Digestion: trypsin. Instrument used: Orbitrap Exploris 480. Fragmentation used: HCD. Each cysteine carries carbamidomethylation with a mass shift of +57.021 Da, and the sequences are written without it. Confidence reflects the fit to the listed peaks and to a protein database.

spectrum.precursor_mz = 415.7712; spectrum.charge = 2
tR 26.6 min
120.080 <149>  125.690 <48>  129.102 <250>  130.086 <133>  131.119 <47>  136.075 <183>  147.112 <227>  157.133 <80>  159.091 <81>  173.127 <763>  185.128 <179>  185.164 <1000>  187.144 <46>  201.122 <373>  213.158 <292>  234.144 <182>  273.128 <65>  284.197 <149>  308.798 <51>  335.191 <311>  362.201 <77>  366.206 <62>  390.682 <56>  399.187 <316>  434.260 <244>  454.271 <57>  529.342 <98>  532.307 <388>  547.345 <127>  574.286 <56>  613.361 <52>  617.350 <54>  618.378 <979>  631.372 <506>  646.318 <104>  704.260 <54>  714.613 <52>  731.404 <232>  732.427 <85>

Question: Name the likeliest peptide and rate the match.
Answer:
1. VIAIVTSK, very strong

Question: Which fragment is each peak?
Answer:
a2	185.164
y6	618.378
int VT-28	173.127
int VT	201.122
y3	335.191
b2	213.158
y1-18	129.102
y4	434.260
y1	147.112
y2	234.144
int IA	185.128
b3	284.197
y1-17	130.086
y5	547.345
int IA-28	157.133